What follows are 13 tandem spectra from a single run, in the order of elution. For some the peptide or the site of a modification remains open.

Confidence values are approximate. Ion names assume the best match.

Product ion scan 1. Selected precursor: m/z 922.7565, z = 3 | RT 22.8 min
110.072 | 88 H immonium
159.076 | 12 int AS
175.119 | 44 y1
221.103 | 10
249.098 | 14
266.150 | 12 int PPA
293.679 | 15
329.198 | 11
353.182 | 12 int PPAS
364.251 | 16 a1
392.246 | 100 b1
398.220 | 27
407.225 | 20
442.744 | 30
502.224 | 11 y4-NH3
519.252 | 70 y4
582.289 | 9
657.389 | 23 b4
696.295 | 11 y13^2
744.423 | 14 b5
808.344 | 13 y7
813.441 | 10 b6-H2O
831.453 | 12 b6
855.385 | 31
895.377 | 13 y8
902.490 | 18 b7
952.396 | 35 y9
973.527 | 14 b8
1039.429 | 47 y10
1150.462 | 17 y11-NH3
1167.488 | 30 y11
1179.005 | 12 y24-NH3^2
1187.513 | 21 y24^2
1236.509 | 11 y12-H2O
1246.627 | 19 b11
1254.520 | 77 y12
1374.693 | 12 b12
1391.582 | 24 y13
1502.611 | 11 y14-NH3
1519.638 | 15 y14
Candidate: [TMTpro]-SPPASSAASADQHSQSGSSSDNTER as its M+1 isotope, 99%
Calculated monoisotopic mass: 2764.2457 Da | Bond coverage: 16 of 24 | Protein's organism: Homo sapiens | Order not fixed by the main ion series: P2-A4, S9-D11, S19-D21, N22-E24

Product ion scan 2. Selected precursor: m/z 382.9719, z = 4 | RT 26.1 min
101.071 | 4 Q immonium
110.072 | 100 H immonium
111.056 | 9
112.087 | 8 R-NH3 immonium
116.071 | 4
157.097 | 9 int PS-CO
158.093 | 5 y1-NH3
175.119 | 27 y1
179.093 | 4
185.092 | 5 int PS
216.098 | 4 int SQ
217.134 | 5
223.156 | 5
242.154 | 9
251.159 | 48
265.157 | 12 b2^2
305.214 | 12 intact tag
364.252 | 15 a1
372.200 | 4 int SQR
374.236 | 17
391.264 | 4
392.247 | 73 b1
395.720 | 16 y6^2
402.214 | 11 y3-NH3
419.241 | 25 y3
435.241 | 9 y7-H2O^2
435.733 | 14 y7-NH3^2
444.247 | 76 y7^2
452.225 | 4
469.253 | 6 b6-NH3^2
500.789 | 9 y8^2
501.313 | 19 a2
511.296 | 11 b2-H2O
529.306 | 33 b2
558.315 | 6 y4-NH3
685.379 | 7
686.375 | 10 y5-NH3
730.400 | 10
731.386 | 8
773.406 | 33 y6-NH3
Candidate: [TMTpro]-SHLPSQRPFR, 99%
Calculated monoisotopic mass: 1527.8595 Da | Bond coverage: 6 of 9 | Protein's organism: Homo sapiens | Order not fixed by the main ion series: S5-R7, P8-F9

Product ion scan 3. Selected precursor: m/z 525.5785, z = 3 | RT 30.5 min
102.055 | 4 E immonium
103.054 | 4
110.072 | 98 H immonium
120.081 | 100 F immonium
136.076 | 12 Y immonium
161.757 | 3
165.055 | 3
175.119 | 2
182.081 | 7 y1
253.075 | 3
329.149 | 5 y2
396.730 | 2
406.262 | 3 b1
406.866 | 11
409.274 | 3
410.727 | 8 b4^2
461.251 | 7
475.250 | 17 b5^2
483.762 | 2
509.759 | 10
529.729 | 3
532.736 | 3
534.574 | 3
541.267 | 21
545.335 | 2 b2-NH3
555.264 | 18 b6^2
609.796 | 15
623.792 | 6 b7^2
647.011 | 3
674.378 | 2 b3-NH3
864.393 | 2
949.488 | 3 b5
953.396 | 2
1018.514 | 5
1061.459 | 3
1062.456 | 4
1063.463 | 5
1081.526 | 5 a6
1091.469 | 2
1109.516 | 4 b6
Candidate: [TMTpro]-TREEEC[Carbamidomethyl]HFY, 99%
Calculated monoisotopic mass: 1573.7156 Da | Bond coverage: 6 of 8 | Protein's organism: Homo sapiens | Order not fixed by the main ion series: R2-E4

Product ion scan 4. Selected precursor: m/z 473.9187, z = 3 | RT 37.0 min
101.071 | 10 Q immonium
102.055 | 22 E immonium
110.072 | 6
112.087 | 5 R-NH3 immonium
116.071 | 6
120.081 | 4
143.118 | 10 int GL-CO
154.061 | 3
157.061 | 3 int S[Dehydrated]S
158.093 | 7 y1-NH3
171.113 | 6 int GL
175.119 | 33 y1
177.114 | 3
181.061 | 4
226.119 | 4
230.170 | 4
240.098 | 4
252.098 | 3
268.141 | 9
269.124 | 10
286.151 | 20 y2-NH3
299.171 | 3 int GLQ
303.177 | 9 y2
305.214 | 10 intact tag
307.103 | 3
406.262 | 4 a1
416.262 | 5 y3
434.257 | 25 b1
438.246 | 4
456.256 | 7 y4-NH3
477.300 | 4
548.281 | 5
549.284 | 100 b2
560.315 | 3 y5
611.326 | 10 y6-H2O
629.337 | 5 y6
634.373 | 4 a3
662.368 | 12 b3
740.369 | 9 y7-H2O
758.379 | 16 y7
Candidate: [TMTpro]-EDLES[Dehydrated]SGLQR, 85%; anything else, 15%
Calculated monoisotopic mass: 1418.7326 Da | Bond coverage: 8 of 9 | Protein's organism: Homo sapiens | Order not fixed by the main ion series: S6-G7

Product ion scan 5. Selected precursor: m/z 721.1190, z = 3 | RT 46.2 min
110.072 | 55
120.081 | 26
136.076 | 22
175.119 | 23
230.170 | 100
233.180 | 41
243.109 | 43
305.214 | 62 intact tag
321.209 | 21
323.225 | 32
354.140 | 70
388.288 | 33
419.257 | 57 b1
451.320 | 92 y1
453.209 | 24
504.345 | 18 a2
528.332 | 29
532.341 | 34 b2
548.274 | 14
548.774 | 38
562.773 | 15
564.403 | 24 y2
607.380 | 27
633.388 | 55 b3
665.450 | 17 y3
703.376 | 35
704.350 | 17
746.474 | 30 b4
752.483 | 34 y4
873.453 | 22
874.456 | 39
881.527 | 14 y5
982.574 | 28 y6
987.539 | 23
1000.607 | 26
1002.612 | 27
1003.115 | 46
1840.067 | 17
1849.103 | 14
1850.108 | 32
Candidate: [TMTpro]-NLTIK[TMTpro]TESTLK[TMTpro] as its M+1 isotope, 99%
Calculated monoisotopic mass: 2159.3347 Da | Bond coverage: 10 of 10 | Order not fixed by the main ion series: none

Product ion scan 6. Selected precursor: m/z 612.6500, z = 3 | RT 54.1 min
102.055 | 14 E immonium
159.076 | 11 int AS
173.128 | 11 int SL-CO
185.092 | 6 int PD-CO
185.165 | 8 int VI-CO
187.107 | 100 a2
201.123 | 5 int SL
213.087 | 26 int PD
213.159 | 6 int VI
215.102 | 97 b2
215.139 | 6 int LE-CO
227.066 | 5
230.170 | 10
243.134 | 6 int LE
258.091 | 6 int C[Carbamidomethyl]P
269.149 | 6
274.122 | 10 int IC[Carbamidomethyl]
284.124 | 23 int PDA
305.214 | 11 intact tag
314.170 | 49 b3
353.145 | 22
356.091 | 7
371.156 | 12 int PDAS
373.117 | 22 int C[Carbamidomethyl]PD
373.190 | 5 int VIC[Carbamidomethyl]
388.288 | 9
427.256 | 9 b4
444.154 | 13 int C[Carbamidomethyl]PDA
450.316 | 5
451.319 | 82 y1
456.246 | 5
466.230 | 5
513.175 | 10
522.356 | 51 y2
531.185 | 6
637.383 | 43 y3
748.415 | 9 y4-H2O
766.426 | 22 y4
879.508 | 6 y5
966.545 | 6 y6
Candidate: DVVIC[Carbamidomethyl]PDASLEDAK[TMTpro], 99%
Calculated monoisotopic mass: 1834.9307 Da | Bond coverage: 9 of 13 | Protein's organism: Homo sapiens | Order not fixed by the main ion series: D1-V2, C5-A8

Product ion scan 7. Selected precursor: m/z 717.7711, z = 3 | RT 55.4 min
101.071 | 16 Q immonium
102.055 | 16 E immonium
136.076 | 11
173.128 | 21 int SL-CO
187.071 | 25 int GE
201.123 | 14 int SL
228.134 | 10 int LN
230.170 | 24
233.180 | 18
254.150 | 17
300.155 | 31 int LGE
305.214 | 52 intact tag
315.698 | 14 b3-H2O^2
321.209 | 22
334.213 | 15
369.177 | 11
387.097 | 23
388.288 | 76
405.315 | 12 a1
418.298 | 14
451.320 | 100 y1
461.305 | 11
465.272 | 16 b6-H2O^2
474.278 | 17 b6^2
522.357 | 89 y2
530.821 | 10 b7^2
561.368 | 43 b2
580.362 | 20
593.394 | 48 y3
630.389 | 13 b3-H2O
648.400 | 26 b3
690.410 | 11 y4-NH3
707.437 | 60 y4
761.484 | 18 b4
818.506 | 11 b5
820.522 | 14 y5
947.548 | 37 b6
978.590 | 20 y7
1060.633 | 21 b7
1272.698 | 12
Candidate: K[TMTpro]QSLGELIGTLNAAK[TMTpro], 99%
Calculated monoisotopic mass: 2150.2920 Da | Bond coverage: 12 of 14 | Protein's organism: Homo sapiens | Order not fixed by the main ion series: K1-Q2, G9-T10

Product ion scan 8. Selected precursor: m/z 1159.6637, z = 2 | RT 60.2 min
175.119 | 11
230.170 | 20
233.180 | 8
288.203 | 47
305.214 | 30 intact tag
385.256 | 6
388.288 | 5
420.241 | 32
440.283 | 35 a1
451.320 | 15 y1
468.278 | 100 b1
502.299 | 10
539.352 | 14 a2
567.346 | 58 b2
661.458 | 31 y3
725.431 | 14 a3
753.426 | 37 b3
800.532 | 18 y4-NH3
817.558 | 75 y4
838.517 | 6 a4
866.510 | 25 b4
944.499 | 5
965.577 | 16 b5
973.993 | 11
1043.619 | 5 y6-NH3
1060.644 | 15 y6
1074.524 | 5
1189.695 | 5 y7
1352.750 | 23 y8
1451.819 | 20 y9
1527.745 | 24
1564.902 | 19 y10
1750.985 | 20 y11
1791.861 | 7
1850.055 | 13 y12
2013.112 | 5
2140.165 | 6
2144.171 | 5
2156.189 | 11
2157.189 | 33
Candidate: [TMTpro]-YVWLVYEQDRPLK[TMTpro] as its M+1 isotope, 99%
Calculated monoisotopic mass: 2316.3127 Da | Bond coverage: 10 of 12 | Protein's organism: Homo sapiens | Order not fixed by the main ion series: Q8-D9, P11-L12

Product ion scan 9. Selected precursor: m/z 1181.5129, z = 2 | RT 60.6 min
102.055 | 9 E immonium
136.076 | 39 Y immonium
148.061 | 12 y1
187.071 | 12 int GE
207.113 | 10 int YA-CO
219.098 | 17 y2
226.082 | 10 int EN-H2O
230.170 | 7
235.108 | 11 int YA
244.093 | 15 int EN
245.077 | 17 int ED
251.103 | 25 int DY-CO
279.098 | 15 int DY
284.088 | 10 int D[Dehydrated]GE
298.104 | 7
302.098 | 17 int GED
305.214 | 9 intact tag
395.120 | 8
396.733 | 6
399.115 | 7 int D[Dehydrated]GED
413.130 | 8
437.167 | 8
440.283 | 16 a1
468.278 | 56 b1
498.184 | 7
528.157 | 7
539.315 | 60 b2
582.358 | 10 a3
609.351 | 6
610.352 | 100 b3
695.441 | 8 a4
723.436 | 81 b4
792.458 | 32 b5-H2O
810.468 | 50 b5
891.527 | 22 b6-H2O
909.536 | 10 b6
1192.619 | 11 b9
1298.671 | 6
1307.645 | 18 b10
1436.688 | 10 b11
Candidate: [TMTpro]-YAALSVD[Dehydrated]GEDENEGEDYAE, 70%; [TMTpro]-YAALSVDGE[Dehydrated]DENEGEDYAE, 10%; [TMTpro]-YAALSVDGED[Dehydrated]ENEGEDYAE, 5%; anything else, 15%
Positional isomers that this scan does not fully resolve.
Protein's organism: Homo sapiens

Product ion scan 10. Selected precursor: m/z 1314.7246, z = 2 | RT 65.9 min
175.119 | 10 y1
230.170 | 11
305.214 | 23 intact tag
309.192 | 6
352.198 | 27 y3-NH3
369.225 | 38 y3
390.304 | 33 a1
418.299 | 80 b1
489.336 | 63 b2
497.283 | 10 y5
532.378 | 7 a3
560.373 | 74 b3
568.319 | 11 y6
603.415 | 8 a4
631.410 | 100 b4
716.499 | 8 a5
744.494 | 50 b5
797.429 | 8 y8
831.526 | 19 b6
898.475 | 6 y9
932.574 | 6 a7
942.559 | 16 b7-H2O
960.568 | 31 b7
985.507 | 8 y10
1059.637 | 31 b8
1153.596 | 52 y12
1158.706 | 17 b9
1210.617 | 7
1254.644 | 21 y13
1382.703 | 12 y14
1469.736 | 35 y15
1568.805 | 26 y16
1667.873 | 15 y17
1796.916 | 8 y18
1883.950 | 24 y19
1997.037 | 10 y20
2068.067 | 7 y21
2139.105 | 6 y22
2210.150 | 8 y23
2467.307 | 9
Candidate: [TMTpro]-LAAAISEVVSQTPASTTQAGAPPR as its M+1 isotope, 99%
Calculated monoisotopic mass: 2626.4251 Da | Bond coverage: 19 of 23 | Protein's organism: Homo sapiens | Order not fixed by the main ion series: P13-A14, T17-Q18, G20-A21

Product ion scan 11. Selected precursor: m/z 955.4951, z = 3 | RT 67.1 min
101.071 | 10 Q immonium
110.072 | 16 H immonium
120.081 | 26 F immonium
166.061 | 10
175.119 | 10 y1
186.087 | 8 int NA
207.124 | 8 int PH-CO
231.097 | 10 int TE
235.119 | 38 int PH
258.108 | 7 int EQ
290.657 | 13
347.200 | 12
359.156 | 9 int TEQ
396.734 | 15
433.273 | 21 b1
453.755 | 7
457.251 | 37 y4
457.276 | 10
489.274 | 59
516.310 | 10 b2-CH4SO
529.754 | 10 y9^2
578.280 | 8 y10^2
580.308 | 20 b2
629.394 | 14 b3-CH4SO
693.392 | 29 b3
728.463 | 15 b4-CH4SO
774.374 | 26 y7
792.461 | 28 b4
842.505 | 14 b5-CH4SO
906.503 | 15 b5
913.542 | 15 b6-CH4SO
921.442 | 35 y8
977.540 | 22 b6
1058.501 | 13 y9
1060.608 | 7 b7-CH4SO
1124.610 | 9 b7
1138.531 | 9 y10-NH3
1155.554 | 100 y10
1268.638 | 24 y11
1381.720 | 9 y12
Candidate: [TMTpro]-QM[Oxidation]LVNAFTEQILPHFSTEGPQR as its M+1 isotope, 99%
Calculated monoisotopic mass: 2862.4659 Da | Bond coverage: 15 of 21 | Protein's organism: Homo sapiens | Order not fixed by the main ion series: T8-Q10, S16-E18, G19-Q21

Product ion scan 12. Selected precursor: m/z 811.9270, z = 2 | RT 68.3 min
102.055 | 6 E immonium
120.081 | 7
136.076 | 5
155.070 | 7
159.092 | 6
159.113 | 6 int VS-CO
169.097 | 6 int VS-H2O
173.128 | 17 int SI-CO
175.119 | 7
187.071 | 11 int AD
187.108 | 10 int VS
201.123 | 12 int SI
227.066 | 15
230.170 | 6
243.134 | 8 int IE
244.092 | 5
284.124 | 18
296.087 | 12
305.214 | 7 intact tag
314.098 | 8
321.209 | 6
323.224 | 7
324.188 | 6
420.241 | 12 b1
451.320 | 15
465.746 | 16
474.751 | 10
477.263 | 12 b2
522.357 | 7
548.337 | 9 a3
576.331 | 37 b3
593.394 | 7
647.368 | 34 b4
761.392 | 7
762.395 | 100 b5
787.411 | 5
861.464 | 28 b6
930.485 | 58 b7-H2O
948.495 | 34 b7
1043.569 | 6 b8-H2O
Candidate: [TMTpro]-DGVADVSIEDSVI, 99%
Calculated monoisotopic mass: 1621.8371 Da | Bond coverage: 7 of 12 | Protein's organism: Homo sapiens | Order not fixed by the main ion series: I8-I13

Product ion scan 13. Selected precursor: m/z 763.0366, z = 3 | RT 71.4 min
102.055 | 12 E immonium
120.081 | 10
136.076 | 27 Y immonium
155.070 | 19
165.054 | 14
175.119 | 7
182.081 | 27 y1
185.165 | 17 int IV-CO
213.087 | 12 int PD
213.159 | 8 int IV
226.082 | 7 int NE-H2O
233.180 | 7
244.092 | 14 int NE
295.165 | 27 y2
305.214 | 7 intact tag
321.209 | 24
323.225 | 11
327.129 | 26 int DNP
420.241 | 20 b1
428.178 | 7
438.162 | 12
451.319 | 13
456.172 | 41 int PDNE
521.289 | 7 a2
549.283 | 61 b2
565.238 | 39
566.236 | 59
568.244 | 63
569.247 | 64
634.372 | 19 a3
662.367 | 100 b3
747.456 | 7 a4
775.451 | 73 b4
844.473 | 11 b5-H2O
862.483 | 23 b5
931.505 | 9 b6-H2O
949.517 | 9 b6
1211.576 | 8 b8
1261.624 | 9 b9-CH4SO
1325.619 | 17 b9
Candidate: [TMTpro]-DEIISSM[Oxidation]DNPDNEIVLY, 99%
Calculated monoisotopic mass: 2286.0898 Da | Bond coverage: 10 of 16 | Protein's organism: Homo sapiens | Order not fixed by the main ion series: M7-D8, P10-V15

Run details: This one is from Homo sapiens. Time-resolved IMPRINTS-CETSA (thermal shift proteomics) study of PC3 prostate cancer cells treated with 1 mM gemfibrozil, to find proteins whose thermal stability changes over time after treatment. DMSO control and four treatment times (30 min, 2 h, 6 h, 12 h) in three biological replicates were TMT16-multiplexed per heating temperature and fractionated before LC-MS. Recorded for this sample: strain: PC3; fraction: 18. The proteins had been digested by trypsin. The spectra come from Q Exactive, and fragmentation was by HCD.